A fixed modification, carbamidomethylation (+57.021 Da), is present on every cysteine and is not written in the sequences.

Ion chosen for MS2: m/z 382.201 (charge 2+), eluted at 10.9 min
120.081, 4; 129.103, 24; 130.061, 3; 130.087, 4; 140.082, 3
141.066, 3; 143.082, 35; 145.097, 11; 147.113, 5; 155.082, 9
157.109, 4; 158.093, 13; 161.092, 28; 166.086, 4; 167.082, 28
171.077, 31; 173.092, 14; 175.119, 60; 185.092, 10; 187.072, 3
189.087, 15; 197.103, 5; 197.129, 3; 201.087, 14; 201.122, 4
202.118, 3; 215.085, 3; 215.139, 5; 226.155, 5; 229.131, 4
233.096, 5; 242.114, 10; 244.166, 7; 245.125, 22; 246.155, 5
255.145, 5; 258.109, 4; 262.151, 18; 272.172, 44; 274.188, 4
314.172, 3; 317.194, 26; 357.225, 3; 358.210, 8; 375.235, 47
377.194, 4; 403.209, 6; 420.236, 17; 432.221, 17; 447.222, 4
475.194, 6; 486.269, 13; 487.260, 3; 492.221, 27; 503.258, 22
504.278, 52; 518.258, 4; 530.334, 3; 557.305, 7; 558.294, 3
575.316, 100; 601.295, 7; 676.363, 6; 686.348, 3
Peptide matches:
  STAEISR: near certain, 99%
Molecular formula: C30H54N10O13; Calculated monoisotopic mass: 762.3872 Da; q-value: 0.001
Peak assignments:
145.10	TA-CO internal
155.08	TA-H2O internal
157.11	y1-H2O
158.09	y1-NH3
161.09	a2
171.08	b2-H2O
173.09	TA internal
175.12	y1
189.09	b2
201.09	AE internal
201.12	IS internal
242.11	b3-H2O
245.13	y2-NH3
262.15	y2
314.17	AEI internal
357.23	y3-H2O
358.21	y3-NH3
375.24	y3
486.27	y4-H2O
504.28	y4
557.31	y5-H2O
558.29	y5-NH3
575.32	y5
676.36	y6

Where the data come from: This sample is of Moorella thermoacetica ATCC 39073 origin. Proteins were digested with trypsin. MS2 spectra: HCD, acquired on Orbitrap Fusion Lumos.